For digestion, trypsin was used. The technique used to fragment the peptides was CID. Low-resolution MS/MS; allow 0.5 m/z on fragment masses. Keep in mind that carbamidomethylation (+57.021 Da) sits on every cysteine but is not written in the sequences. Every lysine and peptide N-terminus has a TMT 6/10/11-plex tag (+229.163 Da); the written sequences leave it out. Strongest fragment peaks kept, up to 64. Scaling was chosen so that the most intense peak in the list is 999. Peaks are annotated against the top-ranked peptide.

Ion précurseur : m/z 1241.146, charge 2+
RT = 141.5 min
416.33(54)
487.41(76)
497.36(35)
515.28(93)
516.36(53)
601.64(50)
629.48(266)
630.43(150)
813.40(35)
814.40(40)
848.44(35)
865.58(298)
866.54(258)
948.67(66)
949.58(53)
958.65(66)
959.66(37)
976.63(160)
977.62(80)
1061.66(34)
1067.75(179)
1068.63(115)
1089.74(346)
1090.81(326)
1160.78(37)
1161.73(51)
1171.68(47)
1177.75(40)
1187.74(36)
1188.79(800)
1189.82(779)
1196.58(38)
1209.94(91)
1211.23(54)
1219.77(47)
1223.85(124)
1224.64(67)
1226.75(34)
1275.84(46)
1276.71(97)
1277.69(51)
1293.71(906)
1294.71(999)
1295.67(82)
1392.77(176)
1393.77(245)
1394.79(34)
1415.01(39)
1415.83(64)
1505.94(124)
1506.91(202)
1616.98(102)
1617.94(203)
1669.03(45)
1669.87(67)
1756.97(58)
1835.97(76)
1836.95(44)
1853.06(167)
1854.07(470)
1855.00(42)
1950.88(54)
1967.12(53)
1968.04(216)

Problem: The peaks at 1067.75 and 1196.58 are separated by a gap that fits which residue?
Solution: The distance between the peaks is 128.83, which fits the residue mass of glutamate (E), 129.04.

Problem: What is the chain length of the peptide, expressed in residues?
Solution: Length: 20 residues.

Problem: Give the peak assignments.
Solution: y7 (865.58), y9 +SD (1067.75), y10 +E (1196.58), y11 +P (1293.71), y12 +V (1392.77), y13 +L (1505.94), y14 +Y (1669.03), y16 +PS (1853.06), b2 +VS (416.33), b3 +V (515.28), b4 +N (629.48), b7 +PSY (976.63), b8 +L (1089.74), b9 +V (1188.79), b11 +PE (1415.01), b13 +SD (1616.98), y7-NH3 (848.44), y11-H2O (1275.84), y11-NH3 (1276.71), y16-NH3 (1835.97), b3-H2O (497.36), b7-H2O (958.65), b9-NH3 (1171.68), a7 (948.67), a8 (1061.66), a9 (1160.78), b7 iso1 (977.62), y9 iso1 (1068.63), y11-NH3 iso1 (1277.69), y16-NH3 iso1 (1836.95)

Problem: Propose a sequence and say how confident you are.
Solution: VSVNPSYLVPESDYTNNVVR (confidence 0.99)